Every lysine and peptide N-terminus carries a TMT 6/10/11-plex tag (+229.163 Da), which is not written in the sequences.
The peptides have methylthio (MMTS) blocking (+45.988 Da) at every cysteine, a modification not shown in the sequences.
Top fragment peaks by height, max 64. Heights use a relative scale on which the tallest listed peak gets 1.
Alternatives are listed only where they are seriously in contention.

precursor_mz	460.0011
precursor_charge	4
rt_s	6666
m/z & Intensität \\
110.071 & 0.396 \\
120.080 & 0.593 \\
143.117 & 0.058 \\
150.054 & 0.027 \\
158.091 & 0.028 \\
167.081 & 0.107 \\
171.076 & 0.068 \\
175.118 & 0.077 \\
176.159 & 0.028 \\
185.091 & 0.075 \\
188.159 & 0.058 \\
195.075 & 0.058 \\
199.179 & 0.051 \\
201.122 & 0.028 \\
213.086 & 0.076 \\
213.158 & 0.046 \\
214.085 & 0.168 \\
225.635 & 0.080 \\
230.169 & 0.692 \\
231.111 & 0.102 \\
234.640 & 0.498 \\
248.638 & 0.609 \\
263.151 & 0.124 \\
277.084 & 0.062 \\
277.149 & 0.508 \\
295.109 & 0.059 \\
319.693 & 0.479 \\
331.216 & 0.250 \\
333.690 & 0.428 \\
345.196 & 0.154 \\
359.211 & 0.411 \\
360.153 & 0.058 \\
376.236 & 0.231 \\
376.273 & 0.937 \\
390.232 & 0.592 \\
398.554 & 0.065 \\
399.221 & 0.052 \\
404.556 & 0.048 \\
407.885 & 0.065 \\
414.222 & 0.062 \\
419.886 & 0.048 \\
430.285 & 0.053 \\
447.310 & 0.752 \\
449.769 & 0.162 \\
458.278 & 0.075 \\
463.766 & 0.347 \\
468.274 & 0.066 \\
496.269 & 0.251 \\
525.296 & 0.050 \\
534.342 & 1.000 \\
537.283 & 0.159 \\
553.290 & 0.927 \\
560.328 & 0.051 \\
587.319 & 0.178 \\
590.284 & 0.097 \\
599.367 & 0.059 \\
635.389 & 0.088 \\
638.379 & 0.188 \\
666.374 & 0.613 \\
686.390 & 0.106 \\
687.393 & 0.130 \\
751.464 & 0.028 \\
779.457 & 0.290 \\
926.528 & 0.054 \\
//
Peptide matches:
1. EHGLIFM[+15.9949]ETSAK	99%
Mods: oxidation on M7
Molecular formula: C76[13C]8H135N17[15N]2O24S
Bond coverage: 11 of 11
Stretches of unproven order: none
Matched peaks:
- 110.071: H immonium
- 120.080: F immonium
- 230.169: intact tag
- 248.638: b2²⁺
- 277.084: int(M[+15.9949]E)
- 277.149: b3²⁺
- 295.109: int(FM[+15.9949])
- 331.216: a1
- 333.690: b4²⁺
- 359.211: b1
- 376.273: y1
- 390.232: b5²⁺
- 430.285: y2-NH3
- 447.310: y2
- 463.766: b6²⁺
- 468.274: a2
- 496.269: b2
- 525.296: a3
- 534.342: y3
- 537.283: b7²⁺
- 553.290: b3
- 635.389: y4
- 638.379: a4
- 666.374: b4
- 751.464: a5
- 779.457: b5
- 926.528: b6

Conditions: Species listed for the study: Mus musculus and Rattus norvegicus. Digestion protease: trypsin. MS used: Q Exactive HF.